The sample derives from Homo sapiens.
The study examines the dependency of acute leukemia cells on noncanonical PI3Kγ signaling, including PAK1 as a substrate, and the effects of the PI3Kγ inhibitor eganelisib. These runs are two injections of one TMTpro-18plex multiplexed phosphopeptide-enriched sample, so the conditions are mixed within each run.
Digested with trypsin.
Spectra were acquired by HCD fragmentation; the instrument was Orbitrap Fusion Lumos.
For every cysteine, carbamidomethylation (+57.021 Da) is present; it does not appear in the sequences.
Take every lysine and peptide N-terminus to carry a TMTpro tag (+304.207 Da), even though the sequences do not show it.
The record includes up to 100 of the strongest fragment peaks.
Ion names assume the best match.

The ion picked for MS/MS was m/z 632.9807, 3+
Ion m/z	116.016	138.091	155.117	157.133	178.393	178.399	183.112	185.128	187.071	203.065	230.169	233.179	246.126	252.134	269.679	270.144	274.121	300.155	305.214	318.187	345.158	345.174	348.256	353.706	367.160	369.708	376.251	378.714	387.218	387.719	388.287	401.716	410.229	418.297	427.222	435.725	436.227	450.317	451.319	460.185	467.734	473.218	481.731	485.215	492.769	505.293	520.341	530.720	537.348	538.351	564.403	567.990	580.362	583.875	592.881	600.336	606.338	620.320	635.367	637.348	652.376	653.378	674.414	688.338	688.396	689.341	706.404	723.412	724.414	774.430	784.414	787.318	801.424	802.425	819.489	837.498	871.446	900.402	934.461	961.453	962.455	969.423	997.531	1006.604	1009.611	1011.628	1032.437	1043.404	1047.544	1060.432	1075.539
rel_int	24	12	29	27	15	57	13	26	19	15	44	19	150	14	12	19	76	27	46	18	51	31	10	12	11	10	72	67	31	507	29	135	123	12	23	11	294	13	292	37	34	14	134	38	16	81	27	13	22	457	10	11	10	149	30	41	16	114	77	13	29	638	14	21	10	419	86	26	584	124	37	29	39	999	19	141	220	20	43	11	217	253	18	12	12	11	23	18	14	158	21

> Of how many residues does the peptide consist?
Residue count: 11.

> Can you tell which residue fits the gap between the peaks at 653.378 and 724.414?
It works out to 71.036, which fits alanine (A) (residue mass 71.037).

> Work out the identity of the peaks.
157.133 int LA-CO | 185.128 int LA | 187.071 int AD | 203.065 int DS | 246.126 int IC-CO | 269.679 y(2)(2+) | 274.121 int IC | 300.155 int LAD | 305.214 intact tag | 318.187 y(3)-H2O(2+) | 345.158 int CLA | 348.256 a(1) | 353.706 y(4)-H2O(2+) | 376.251 b(1) | 451.319 y(1) | 460.185 int CLAD | 505.293 b(2) | 520.341 y(2)-H2O | 538.351 y(2) | 620.320 b(3) | 635.367 y(3)-H2O | 653.378 y(3) | 689.341 b(4)-H3PO4 | 706.404 y(4)-H2O | 724.414 y(4) | 787.318 b(4) | 802.425 b(5)-H3PO4 | 819.489 y(5)-H2O | 837.498 y(5) | 900.402 b(5) | 962.455 b(6)-H3PO4 | 997.531 y(6) | 1032.437 a(6) | 1060.432 b(6) | 1075.539 b(7)-H3PO4

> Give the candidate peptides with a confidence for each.
1. AEDS[Phospho]ICLADSK, probability 99%

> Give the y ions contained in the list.
y1, y2, y3, y4, y5 and y6.

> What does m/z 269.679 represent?
The signal at m/z 269.679 is annotated y(2)(2+): the last 2 residues (SK), charge 2+.

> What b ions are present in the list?
b1, b2, b3, b4, b5 and b6.